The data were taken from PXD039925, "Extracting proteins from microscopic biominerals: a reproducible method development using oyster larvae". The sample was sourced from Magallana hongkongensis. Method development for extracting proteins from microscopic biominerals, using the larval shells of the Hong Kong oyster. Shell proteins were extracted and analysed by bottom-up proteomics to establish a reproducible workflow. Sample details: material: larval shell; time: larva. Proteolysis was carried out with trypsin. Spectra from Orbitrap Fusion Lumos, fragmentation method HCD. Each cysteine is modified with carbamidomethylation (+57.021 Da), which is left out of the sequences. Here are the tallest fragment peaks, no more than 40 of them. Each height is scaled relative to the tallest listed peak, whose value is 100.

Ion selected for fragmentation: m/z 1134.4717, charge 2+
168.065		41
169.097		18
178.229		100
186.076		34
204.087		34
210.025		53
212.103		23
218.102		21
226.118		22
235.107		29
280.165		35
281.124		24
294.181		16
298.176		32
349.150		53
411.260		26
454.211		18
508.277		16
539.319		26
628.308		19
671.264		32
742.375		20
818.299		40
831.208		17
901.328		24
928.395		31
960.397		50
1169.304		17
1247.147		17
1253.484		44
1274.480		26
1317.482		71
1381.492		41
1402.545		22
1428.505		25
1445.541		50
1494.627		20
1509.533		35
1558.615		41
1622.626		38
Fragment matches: y2 +FK at 294.18; y3 +C at 454.21; y5 +GC at 671.26; y6 +M[Oxidation] at 818.30; y10 at 1381.49; y11 +Q at 1509.53; y12 +L at 1622.63; y15^2 +PSL at 960.40; b2 +YA at 235.11; b3 +N at 349.15; y10-CH4SO at 1317.48; y11-CH4SO at 1445.54; y12-CH4SO at 1558.62; y15-CH4SO^2 at 928.40; b6-H2O at 628.31; b7-NH3 at 742.38; internal PSL-H2O at 280.17; internal PSL at 298.18; internal PSLL at 411.26; internal PSLLQ at 539.32
Match: YANPSLLQCQQM[Oxidation]M[Oxidation]GCCFK (confident)
Modified residues: oxidation on M12 and oxidation on M13
Chemical formula: C93H146N26O30S5
Calculated monoisotopic mass: 2266.9302 Da
Error: -0.6 ppm
Matched intensity: 54%
Observed mass: 2266.929 Da
Stretches of unproven order: Y1-A2, P4-L6, C9-M12, G14-C15, F17-K18